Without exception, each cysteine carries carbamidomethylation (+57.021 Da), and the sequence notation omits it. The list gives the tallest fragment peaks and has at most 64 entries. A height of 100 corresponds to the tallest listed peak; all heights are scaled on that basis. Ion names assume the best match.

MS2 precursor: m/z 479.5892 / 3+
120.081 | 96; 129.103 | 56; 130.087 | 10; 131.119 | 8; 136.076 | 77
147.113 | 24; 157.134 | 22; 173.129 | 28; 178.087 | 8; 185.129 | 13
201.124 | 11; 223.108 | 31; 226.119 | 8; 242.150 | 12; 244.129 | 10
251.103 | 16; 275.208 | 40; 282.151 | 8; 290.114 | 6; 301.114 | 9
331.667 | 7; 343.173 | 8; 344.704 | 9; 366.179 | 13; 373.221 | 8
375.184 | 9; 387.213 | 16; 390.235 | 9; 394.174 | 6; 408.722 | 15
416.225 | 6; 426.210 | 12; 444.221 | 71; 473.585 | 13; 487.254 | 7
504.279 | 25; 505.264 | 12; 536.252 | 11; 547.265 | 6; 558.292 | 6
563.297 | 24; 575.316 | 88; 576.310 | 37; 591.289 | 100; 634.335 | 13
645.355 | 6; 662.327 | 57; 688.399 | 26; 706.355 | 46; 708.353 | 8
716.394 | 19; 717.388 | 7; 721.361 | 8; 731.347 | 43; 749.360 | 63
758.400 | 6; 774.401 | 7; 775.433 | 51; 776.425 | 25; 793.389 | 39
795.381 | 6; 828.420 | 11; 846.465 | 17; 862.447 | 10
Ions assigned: 120.081 Imm-F; 129.103 y1-H2O; 130.087 y1-NH3; 147.113 y1; 157.134 internal LA-CO; 173.129 internal SL-CO; 185.129 internal LA; 201.124 internal SL; 244.129 y4-NH3²⁺; 275.208 y2; 301.114 internal AND; 331.667 b6²⁺; 343.173 b3; 344.704 y6²⁺; 366.179 b7-H2O²⁺; 375.184 b7²⁺; 390.235 y3; 416.225 a4; 426.210 b4-H2O; 444.221 b4; 473.585 prec-H2O³⁺; 487.254 y4-NH3; 504.279 y4; 558.292 y5-NH3; 563.297 a5; 575.316 y5; 591.289 b5; 634.335 a6; 662.327 b6; 688.399 y6; 721.361 a7; 731.347 b7-H2O; 749.360 b7; 758.400 y7-NH3; 775.433 y7; 846.465 y8; 862.447 b8
Interpretation: RGETFASLANDKK (prob. 99%)
Modified residues: none
Chemical formula: C61H101N19O21
Source protein: m7GpppN-mRNA hydrolase (DCP2, P53550)
Residues: 707-719

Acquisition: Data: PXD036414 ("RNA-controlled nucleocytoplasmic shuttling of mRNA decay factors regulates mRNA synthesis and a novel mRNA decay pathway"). The sample was taken from Saccharomyces cerevisiae. Digestion enzyme: trypsin. Peptides were fragmented with HCD and the spectra were recorded on Q Exactive.